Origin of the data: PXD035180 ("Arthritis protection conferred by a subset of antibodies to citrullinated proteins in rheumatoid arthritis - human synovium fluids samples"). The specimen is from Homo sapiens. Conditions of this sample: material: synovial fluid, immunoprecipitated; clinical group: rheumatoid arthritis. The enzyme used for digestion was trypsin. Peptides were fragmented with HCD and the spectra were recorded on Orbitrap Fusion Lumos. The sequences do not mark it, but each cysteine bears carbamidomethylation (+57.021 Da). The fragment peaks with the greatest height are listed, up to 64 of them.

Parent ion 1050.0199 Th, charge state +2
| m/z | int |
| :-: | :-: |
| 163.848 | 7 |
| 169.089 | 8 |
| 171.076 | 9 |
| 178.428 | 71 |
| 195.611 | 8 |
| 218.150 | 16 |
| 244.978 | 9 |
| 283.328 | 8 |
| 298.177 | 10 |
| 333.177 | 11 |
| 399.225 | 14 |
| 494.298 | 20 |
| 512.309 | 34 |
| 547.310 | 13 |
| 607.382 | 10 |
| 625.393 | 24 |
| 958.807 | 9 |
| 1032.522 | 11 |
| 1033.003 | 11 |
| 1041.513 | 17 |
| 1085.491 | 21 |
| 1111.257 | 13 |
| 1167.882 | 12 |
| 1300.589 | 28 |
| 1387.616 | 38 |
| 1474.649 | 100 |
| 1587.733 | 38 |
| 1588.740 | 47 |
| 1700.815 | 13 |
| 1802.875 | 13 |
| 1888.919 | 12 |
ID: PLSTLISSSQSCQYTLDAK, secure, 99%
Formula: C89H147N23O33S | Protein: Apolipoprotein B-100 (APOB, P04114) | Position in protein: 234-252 | Protein's organism: Homo sapiens | Measured neutral mass: 2098.025 Da | Residues whose order the peaks leave open: P1-S3, S9-Q10, S11-Y14, T15-L16, A18-K19
Assigned peaks:
  218.150 y2
  298.177 b3
  333.177 y3
  399.225 b4
  494.298 b5-H2O
  512.309 b5
  547.310 y5
  607.382 b6-H2O
  625.393 b6
  1041.513 p-NH3++
  1085.491 y9
  1300.589 y11
  1387.616 y12
  1474.649 y13
  1587.733 y14
  1588.740 y14 M+1
  1700.815 y15